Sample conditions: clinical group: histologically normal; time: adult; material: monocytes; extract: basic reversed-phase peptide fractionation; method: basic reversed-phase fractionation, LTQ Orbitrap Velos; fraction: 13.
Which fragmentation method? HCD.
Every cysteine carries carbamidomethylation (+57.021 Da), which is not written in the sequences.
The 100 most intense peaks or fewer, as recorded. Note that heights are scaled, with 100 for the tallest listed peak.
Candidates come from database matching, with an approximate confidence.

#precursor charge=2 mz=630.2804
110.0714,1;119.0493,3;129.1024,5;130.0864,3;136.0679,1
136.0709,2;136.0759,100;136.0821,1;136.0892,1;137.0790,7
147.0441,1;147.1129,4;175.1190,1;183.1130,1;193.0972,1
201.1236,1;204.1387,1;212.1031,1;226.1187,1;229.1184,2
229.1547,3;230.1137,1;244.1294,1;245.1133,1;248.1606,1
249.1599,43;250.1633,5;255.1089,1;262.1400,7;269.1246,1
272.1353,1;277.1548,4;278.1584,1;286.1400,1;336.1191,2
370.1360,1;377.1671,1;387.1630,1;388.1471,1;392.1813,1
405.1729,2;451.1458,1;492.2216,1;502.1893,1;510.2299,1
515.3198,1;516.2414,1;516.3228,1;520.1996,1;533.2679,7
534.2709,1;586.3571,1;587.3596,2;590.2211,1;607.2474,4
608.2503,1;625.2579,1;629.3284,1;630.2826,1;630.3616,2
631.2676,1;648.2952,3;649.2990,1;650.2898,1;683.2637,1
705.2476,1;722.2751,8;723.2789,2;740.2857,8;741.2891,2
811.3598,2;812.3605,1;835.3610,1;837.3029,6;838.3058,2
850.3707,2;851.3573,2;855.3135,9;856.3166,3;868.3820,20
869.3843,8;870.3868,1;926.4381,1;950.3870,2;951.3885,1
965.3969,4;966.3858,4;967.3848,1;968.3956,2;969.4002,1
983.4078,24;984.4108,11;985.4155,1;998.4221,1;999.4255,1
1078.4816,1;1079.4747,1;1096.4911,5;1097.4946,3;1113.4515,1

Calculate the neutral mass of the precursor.
Subtract 1.00728 from the m/z and multiply the result by 2: 1258.546 Da.

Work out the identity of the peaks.
y1 +K at 147.1129 | y2 +D at 262.1400 | y3 +D at 377.1671 | y4 +R at 533.2679 | y5 +D at 648.2952 | y6 +Y at 811.3598 | y7 +G at 868.3820 | y8 +D at 983.4078 | y9 +L at 1096.4911 | b2 +YL at 277.1548 | b3 +D at 392.1813 | b8 at 998.4221 | b9 +D at 1113.4515 | y1-H2O at 129.1024 | y1-NH3 at 130.0864 | y2-H2O at 244.1294 | y2-NH3 at 245.1133 | y4-NH3 at 516.2414 | y7-H2O at 850.3707 | y7-NH3 at 851.3573 | y8-H2O at 965.3969 | y8-NH3 at 966.3858 | y9-H2O at 1078.4816 | a2 at 249.1599 | parent(2+) at 630.2826 | internal-LD-CO at 201.1236 | internal-LD at 229.1184 | internal-DR at 272.1353 | internal-LDG at 286.1400 | internal-DGY at 336.1191 | internal-DRD at 387.1630 | internal-DGYD at 451.1458 | internal-GYDR at 492.2216 | internal-DRDD at 502.1893 | imm(Y) at 136.0759 | imm(Y) M+1 at 137.0790 | a2 M+1 at 250.1633 | b2 M+1 at 278.1584 | y4 M+1 at 534.2709 | y5 M+1 at 649.2990 | y6 M+1 at 812.3605 | y7 M+1 at 869.3843 | y7 M+2 at 870.3868 | y8-NH3 M+1 at 967.3848 | y8 M+1 at 984.4108 | y8 M+2 at 985.4155 | b8 M+1 at 999.4255 | y9 M+1 at 1097.4946

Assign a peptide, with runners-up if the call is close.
{"YLDGYDRDDK": 0.99}

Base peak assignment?
What appears at m/z 136.0759 is imm(Y), namely the immonium ion of tyrosine.